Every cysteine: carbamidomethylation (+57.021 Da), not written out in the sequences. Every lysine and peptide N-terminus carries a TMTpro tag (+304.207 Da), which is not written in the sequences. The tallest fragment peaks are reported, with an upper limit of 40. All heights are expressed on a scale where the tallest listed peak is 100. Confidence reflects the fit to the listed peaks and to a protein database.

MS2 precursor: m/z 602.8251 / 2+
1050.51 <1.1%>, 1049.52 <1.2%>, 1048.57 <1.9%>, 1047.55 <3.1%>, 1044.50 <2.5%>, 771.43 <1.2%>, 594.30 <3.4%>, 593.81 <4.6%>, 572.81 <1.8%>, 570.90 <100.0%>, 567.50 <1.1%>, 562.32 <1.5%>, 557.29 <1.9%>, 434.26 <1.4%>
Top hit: EGAM(ox)AHLR
Reliability: 0.90
Lower-ranked matches: n/a
Modified residues: oxidation on M4; Error: +0.1 ppm; Bonds covered: 1 of 7; Source protein: Large ribosomal subunit protein uL2 (rplB, A0A291QE81); Position in protein: 169-176; Protein's organism: Streptomyces formicae; Measured neutral mass: 1203.636 Da; Order taken from the database: E1-A3, M4-R8
Assigned peaks: 562.32 -> b3 | 593.81 -> prec-H2O 2+

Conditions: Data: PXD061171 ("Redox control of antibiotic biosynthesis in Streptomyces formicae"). Organism of origin: Streptomyces formicae. Sample conditions: material: whole-cell biomass; medium: SFM agar; time: 5 days growth. The digest was prepared with trypsin. Instrument = Orbitrap Eclipse; fragmentation = CID. The fragment scans are low resolution (about ±0.5 m/z).